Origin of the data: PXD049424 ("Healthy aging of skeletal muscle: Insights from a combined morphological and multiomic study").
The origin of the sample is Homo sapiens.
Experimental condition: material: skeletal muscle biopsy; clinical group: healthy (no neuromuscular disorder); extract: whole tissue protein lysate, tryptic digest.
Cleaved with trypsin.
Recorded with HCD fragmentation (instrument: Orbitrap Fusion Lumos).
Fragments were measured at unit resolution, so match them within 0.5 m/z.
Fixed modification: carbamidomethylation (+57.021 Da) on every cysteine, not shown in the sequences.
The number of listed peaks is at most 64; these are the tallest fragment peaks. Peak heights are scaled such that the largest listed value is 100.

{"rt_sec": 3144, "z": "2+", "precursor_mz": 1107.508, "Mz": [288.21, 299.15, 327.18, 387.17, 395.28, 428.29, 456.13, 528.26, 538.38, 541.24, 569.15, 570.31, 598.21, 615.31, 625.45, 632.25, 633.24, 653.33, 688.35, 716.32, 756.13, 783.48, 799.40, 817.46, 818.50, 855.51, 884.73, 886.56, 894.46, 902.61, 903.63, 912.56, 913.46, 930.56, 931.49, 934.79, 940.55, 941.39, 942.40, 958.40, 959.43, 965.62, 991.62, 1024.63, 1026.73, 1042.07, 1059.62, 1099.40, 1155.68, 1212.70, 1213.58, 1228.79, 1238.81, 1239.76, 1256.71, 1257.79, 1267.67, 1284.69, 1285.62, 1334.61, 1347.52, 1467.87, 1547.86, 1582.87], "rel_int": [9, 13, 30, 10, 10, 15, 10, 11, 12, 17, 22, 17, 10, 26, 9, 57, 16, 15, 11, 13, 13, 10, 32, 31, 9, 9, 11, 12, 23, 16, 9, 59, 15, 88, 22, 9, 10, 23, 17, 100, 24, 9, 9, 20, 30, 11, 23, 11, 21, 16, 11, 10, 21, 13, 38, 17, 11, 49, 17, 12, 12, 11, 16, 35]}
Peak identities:
- y6, 632.25
- y10, 958.40
- y11 +T, 1059.62
- y14 +PGA, 1284.69
- b5, 456.13
- b6 +L, 569.15
- b7 +F, 716.32
- b8 +T, 817.46
- b9 +L, 930.56
- b12 +PGA, 1155.68
- b13 +T, 1256.71
- b16 +PGG, 1467.87
- b17 +D, 1582.87
- y6-NH3, 615.31
- y10-H2O, 940.55
- y14-NH3, 1267.67
- b8-H2O, 799.40
- b9-H2O, 912.56
- b13-H2O, 1238.81
- a5, 428.29
- a6, 541.24
- a7, 688.35
- a9, 902.61
- y10-NH3 or b20²⁺, 941.39
- y6 M+1, 633.24
- b8 M+1, 818.50
- b9-H2O M+1, 913.46
- b9 M+1, 931.49
- y10 M+1, 959.43
- b13-H2O M+1, 1239.76
- b13 M+1, 1257.79
- y14 M+1, 1285.62
Putative IDs:
* SSSGHLFTLPGATPGGDPNSNNS 90%
Modified residues: none
Monoisotopic mass: 2212.9985 Da
Intensity explained: 67%
Cleavages seen: 9 of 22
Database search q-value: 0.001
Source protein: Isoform 3 of Obscurin (OBSCN, Q5VST9-3)
Position in protein: 6353-6375
Protein's organism: Homo sapiens
Neutral mass: 2213.001 Da
Specificity: one end was not made by the enzyme
Residues whose order the peaks leave open: S1-H5, P10-A12, P14-G16, P18-S23